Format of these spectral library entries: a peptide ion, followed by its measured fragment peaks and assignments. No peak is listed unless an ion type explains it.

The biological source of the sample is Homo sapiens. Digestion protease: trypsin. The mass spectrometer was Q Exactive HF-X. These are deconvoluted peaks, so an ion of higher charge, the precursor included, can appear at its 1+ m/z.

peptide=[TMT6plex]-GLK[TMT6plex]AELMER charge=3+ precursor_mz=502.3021
102.055 = 6% "imm E" | 104.053 = 7% "imm M" | 112.087 = 6% "imm R-17" | 157.109 = 2% "y1-18" | 158.093 = 9% "y1-17" | 175.119 = 54% "y1"
230.171 = 31% "cleaved tag" | 287.136 = 5% "y2-17" | 287.193 = 7% "b1" | 304.162 = 2% "y2" | 372.282 = 3% "a2" | 400.277 = 5% "b2"
418.177 = 3% "y3-17" | 435.203 = 3% "y3" | 548.288 = 14% "y4" | 609.860 = 2% "y8(2+)" | 677.331 = 2% "y5" | 748.369 = 8% "y6"
757.536 = 10% "b3" | 828.573 = 12% "b4" | 929.621 = 18% "a5" | 957.616 = 81% "b5" | 1042.705 = 18% "a6" | 1070.700 = 37% "b6"
1105.627 = 4% "y7" | 1173.747 = 3% "a7" | 1201.741 = 10% "b7" | 1302.792 = 5% "a8" | 1330.784 = 7% "b8" | 1504.897 = 100% "precursor"
Assignment confidence: almost certain, 99%

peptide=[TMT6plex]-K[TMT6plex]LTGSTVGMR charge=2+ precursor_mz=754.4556
104.053 = 6% "imm M" | 112.087 = 12% "imm R-17" | 158.093 = 16% "y1-17" | 175.119 = 91% "y1" | 230.171 = 100% "cleaved tag" | 289.133 = 8% "y2-17"
346.155 = 15% "y3-17" | 363.181 = 11% "y3" | 462.250 = 11% "y4" | 559.434 = 15% "a1" | 563.298 = 5% "y5" | 587.429 = 40% "b1"
672.518 = 6% "a2" | 700.513 = 11% "b2" | 707.351 = 12% "y7" | 745.453 = 24% "precursor-18(2+)" | 801.561 = 11% "b3" | 808.399 = 18% "y8"
917.620 = 9% "a5" | 921.484 = 30% "y9" | 945.614 = 24% "b5" | 1018.667 = 33% "a6" | 1028.651 = 16% "b6-18" | 1046.662 = 70% "b6"
1117.737 = 17% "a7" | 1127.721 = 11% "b7-18" | 1145.731 = 38% "b7" | 1202.753 = 80% "b8" | 1305.799 = 10% "a9" | 1333.798 = 13% "b9"
Assignment confidence: almost certain, 99%